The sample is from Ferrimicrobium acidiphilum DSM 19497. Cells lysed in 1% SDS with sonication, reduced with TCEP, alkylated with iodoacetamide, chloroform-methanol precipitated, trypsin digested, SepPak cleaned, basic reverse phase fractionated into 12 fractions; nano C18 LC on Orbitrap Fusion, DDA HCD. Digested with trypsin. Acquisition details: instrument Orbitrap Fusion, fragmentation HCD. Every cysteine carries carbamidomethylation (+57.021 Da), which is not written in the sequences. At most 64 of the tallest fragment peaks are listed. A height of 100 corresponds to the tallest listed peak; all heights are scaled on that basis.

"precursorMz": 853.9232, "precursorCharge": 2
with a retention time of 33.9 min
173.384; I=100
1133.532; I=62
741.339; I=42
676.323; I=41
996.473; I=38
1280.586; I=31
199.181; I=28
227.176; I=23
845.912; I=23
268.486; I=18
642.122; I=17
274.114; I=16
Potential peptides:
- LLEAFHEELSEYAR 90%
Formula: C77H115N19O25; Theoretical neutral mass: 1705.8312 Da; Bonds covered: 4 of 13; Source protein: NADH:ubiquinone reductase (non-electrogenic) (FEAC_06080, A0A0D8FW41); Species: Ferrimicrobium acidiphilum
Labelled peaks:
a2 199.181
b2 227.176
y11++ 676.323
y8 996.473
y9 1133.532